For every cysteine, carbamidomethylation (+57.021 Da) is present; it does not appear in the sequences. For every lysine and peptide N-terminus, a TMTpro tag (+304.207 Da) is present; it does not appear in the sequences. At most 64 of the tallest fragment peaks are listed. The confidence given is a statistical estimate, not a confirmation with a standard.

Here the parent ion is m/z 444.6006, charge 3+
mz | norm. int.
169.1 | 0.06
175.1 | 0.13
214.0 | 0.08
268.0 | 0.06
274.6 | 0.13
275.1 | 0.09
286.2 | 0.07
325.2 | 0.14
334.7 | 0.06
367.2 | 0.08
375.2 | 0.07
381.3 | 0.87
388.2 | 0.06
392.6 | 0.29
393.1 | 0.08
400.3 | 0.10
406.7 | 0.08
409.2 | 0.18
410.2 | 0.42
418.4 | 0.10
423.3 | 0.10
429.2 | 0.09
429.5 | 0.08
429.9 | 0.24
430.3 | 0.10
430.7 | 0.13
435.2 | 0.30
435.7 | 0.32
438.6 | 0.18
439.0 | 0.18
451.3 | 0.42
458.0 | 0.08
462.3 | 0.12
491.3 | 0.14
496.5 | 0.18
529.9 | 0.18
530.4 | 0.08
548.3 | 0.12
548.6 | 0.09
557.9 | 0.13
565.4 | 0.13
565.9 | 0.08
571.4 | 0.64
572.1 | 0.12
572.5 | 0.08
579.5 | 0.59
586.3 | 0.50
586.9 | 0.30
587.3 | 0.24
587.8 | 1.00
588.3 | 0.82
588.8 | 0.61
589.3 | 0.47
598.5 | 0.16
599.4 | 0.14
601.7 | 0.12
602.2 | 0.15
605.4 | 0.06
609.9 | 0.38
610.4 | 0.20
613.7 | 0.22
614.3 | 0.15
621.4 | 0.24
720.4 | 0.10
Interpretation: WNRPVTVR (0.99)
Mods: only the fixed ones; Calculated monoisotopic mass: 1330.7794 Da; Precursor error: +0.4 ppm; Backbone bonds with an ion: 7 of 7; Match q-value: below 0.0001; Order not fixed by the main ion series: none
Explained peaks:
- b3++, 381.3
- y5, 571.4
- b7++, 579.5
- b4++, 429.9
- b6++, 529.9
- b1, 491.3
- y1, 175.1
- y5++, 286.2
- y3, 375.2
- b2, 605.4

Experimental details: Sample: Streptomyces formicae. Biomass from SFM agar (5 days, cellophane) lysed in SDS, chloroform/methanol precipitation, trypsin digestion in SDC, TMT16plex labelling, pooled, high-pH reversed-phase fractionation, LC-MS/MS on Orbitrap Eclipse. Conditions of this sample: material: whole-cell biomass; medium: SFM agar; time: 5 days growth. Protein cleavage by trypsin. Instrument used: Orbitrap Eclipse. Fragmentation used: CID. Fragments were measured at unit resolution, so match them within 0.5 m/z.